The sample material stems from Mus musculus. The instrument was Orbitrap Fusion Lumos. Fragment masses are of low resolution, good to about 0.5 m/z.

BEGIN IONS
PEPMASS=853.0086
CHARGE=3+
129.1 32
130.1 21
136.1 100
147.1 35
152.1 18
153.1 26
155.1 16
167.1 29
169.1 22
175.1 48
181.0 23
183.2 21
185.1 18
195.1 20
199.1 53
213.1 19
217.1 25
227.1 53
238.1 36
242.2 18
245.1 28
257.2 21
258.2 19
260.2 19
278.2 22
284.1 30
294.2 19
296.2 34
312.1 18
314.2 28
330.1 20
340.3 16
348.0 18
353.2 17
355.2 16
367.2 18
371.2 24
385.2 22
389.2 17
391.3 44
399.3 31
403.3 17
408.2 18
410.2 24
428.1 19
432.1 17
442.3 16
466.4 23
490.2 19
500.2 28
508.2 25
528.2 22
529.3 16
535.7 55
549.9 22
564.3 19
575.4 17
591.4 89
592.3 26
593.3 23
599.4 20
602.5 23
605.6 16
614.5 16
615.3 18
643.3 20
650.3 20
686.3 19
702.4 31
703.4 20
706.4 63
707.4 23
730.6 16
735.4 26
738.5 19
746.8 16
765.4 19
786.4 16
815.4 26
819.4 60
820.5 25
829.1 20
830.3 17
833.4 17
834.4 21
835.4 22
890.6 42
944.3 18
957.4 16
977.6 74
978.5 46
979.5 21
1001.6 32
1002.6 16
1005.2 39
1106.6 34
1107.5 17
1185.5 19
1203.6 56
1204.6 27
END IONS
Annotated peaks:
mz,ion
591.4,y5
977.6,y9
706.4,y6
819.4,y7
1203.6,y11
175.1,y1
978.5,y9 isotope
890.6,y8
238.1,b3-18
296.2,y5(2+)
1106.6,y10
1204.6,y11 isotope
592.3,y5 isotope
602.5,y11(2+)
707.4,y6 isotope
834.4,b16(2+)
490.2,y4
686.3,b7
1185.5,b12-98
1107.5,y10 isotope
403.3,y3
442.3,b5
Ranking:
1. TGPGEDEDGEDT[Phospho]APESALDTSLDR 0.90
2. T[Phospho]GPGEDEDGEDTAPESALDTSLDR 0.05
Modified residues: phosphorylation on T12 | Precursor mass error: +0.6 ppm | Intensity explained: 30% | Bonds covered: 12 of 23 | Protein: Inverted formin-2 (Inf2, Q0GNC1) | Observed mass: 2556.004 Da